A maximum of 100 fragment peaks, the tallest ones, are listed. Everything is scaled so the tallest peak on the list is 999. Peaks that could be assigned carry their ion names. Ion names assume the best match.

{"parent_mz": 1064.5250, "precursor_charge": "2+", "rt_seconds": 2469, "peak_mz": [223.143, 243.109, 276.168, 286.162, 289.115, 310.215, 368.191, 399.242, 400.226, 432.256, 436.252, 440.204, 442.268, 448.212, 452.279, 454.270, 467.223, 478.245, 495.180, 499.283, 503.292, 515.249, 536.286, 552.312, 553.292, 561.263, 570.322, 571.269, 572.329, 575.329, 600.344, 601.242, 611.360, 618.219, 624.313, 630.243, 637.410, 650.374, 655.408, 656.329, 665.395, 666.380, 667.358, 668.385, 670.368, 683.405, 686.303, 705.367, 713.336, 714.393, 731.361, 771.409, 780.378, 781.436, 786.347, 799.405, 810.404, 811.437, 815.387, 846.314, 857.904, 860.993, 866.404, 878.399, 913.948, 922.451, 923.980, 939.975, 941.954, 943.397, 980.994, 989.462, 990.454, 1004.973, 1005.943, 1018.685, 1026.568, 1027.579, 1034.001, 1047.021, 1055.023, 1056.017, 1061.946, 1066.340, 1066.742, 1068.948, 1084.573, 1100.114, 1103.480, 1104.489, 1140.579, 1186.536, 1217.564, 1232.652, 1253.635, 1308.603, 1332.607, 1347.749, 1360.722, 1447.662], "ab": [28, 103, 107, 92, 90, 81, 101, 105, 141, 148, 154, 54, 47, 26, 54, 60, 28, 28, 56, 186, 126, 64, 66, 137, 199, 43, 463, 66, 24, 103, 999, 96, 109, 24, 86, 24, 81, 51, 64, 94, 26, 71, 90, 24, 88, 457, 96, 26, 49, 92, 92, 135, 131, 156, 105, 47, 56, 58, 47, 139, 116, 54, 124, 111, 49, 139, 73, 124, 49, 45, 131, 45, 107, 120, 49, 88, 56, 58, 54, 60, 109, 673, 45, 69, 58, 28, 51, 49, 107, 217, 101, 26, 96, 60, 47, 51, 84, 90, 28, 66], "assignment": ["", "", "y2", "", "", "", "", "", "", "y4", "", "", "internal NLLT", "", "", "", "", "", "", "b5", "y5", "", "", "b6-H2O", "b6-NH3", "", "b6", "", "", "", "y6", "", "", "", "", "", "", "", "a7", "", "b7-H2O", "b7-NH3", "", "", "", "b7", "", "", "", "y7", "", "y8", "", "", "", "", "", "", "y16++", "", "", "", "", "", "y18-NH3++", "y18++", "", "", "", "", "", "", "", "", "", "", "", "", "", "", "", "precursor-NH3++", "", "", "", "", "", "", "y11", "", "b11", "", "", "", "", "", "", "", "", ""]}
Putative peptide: GNLLTALNDIDC(cam)GGNPAGVTR (prob. 99%)
Modified residues: carbamidomethylation on C12 | Molecular formula: C87H146N28O32S | Explained intensity: 42% | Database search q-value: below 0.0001 | Observed mass: 2127.035 Da | Order taken from the database: G1-L3, L4-T5, N8-I10, C12-G13, G18-V19, T20-R21

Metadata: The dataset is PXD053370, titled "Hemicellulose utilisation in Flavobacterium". The sample analysed here came from Flavobacterium sp. F52. Recorded for this sample: strain: DSM2064 (UW101); material: whole cells; medium: minimal A medium with glucose. Proteins were proteolysed with trypsin. The instrument in this experiment was Orbitrap Fusion.